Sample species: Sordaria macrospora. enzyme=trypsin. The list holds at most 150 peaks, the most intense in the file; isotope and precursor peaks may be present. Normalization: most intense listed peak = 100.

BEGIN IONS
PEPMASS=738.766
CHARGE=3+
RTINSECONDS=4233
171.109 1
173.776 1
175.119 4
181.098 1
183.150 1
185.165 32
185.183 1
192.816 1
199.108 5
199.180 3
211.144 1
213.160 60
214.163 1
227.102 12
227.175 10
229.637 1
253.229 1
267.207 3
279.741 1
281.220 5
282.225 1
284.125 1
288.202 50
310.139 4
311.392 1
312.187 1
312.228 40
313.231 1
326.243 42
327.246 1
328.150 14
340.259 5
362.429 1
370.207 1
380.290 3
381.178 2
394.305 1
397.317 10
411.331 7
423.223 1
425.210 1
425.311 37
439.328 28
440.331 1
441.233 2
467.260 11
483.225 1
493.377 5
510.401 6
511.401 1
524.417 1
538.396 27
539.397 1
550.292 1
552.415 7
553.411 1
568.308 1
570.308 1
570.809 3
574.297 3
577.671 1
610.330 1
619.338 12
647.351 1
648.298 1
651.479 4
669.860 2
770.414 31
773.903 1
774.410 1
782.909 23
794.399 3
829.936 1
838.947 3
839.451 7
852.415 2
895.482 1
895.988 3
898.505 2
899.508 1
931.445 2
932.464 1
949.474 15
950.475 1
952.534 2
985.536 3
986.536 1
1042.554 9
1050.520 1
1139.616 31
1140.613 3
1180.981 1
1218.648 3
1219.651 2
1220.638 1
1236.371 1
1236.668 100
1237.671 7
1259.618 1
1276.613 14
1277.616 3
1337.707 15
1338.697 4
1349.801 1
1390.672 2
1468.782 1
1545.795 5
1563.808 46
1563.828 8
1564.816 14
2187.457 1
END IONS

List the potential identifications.
1. VIVLLLPETPPGSKPVGNDLR (confidence 99%)

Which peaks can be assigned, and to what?
175.119 y1, 288.202 y2, 574.297 y5, 770.414 y7, 898.505 y8, 985.536 y9, 1042.554 y10, 1139.616 y11, 570.308 y11^2, 1236.668 y12, 1337.707 y13, 1563.808 y15, 838.947 y16^2, 213.160 b2, 312.228 b3, 425.311 b4, 538.396 b5, 651.479 b6, 1218.648 y12-H2O, 1545.795 y15-H2O, 185.165 a2, 397.317 a4, 510.401 a5, 181.098 int(TP-H2O), 183.150 int(LP-CO), 199.108 int(TP), 199.180 int(LL-CO), 211.144 int(LP), 227.102 int(PE), 227.175 int(LL), 310.139 int(PET-H2O), 326.243 int(IVL), 328.150 int(PET), 340.259 int(LLL), 370.207 int(PGSK), 439.328 int(IVLL), 441.233 int(LPET), 467.260 int(PPGSK), 214.163 b2 iso1, 313.231 b3 iso1, 327.246 int(IVL) iso1, 440.331 int(IVLL) iso1, 511.401 a5 iso1, 539.397 b5 iso1, 899.508 y8 iso1, 986.536 y9 iso1, 1140.613 y11 iso1, 1219.651 y12-H2O iso1, 1237.671 y12 iso1, 1564.816 y15 iso1

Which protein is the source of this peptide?
N-acetyltransferase domain-containing protein (SMACR_01004, A0A8S8ZUY0), residues 71 to 91.